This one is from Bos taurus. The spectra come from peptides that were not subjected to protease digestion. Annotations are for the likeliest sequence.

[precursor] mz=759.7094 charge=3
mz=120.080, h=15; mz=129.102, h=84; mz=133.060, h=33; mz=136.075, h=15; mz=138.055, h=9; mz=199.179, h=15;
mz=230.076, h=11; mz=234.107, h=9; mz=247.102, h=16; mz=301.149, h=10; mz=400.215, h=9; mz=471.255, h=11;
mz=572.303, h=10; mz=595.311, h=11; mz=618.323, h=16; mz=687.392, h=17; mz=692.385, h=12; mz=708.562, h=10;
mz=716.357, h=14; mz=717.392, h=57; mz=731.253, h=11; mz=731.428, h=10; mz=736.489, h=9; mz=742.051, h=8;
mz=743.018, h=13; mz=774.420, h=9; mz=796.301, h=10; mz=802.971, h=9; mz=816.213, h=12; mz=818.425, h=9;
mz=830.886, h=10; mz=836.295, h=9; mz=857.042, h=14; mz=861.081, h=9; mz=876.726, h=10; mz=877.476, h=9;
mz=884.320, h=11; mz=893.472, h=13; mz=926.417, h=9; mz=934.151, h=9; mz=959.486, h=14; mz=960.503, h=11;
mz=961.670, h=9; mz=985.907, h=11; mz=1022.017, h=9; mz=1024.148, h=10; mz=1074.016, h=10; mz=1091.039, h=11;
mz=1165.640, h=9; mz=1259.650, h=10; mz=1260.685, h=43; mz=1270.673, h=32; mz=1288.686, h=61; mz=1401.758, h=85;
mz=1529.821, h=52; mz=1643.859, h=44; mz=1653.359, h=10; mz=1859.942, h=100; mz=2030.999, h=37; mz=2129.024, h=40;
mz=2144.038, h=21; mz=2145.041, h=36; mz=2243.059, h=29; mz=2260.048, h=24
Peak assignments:
| m/z | ion |
|---|---|
| 1859.94 | b(17) |
| 1401.76 | b(13) |
| 1288.69 | b(12) |
| 717.39 | b(7) |
| 1529.82 | b(14) |
| 1643.86 | b(15) |
| 1260.69 | a(12) |
| 2031.00 | b(19) |
| 2145.04 | b(20) |
| 133.06 | y(1) |
| 1270.67 | b(12)-18 |
| 618.32 | b(6) |
| 247.10 | y(2) |
| 120.08 | imm. F |
| 692.39 | b(13)-18(2+) |
| 595.31 | b(11)(2+) |
| 960.50 | b(9) |
| 471.26 | b(5) |
| 230.08 | y(2)-17 |
| 731.25 | y(7)-17 |
| 301.15 | b(3) |
| 400.22 | b(4) |
Ranking: {"KGDVAFVKDQTVIQNTDGNNN": "99%"}
PTMs: none; Theoretical neutral mass: 2276.1033 Da; Precursor mass error: +1.3 ppm; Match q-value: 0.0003; Protein match: Serotransferrin (TF, Q29443); Taxon: Bos taurus; Stretches of unproven order: K1-D3, K8-D9, Q10-T11, T16-D17, G18-N19